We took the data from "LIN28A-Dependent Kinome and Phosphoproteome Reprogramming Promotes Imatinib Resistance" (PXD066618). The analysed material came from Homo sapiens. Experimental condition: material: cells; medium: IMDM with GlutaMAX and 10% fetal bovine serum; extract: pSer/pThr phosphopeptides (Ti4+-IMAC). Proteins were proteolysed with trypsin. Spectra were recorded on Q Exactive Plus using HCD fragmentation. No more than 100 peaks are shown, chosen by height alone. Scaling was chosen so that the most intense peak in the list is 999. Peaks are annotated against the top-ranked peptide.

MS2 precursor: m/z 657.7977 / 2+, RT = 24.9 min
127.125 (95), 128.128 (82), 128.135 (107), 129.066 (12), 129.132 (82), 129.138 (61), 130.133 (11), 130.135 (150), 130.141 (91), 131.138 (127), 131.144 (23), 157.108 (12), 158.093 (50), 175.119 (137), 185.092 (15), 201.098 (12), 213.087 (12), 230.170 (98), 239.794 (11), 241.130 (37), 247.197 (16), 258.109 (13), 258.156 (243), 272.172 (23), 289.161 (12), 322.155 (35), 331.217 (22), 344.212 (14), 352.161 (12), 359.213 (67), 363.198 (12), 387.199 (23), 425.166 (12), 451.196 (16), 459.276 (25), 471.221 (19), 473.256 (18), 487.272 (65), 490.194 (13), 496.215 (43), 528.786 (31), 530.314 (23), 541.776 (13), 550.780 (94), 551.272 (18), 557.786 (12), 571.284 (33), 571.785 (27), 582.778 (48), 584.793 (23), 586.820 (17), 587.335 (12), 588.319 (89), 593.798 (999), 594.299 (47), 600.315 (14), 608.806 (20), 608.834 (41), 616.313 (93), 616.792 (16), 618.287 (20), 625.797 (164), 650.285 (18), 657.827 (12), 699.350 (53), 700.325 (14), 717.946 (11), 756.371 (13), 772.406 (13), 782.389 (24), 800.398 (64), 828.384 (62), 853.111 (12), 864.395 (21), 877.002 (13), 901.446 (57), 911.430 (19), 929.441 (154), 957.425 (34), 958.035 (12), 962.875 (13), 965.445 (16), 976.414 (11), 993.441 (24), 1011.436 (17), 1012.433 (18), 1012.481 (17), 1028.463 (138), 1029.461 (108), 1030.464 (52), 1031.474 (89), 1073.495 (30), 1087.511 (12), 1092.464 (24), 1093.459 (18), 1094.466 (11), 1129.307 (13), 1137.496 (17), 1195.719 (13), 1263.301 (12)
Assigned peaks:
mz,ion
175.119,y_1
322.155,y_2
451.196,y_3
359.213,b_1
487.272,b_2
616.313,b_3
864.395,b_5
993.441,b_6
157.108,y_1-H2O
158.093,y_1-NH3
258.156,y_2-CH4SO
387.199,y_3-CH4SO
699.350,b_4-CH4SO
800.398,b_5-CH4SO
929.441,b_6-CH4SO
976.414,b_6-NH3
331.217,a_1
459.276,a_2
588.319,a_3
965.445,a_6
625.797,parent-CH4SO^2+
230.170,whole tag
127.125,tag reporter
128.128,tag reporter
128.135,tag reporter
129.132,tag reporter
129.138,tag reporter
130.133,tag reporter
130.135,tag reporter
130.141,tag reporter
131.138,tag reporter
131.144,tag reporter
Assignment: [+229.1629]-EQEM[+15.9949]TEM[+15.9949]R 0.99
Modified residues: a TMT 6/10/11-plex tag on the N-terminus, oxidation on M4 and oxidation on M7
Molecular formula: C48[13C]4H88N13[15N]O21S2
Precursor error: +1.1 ppm
Residues whose order the peaks leave open: M4-T5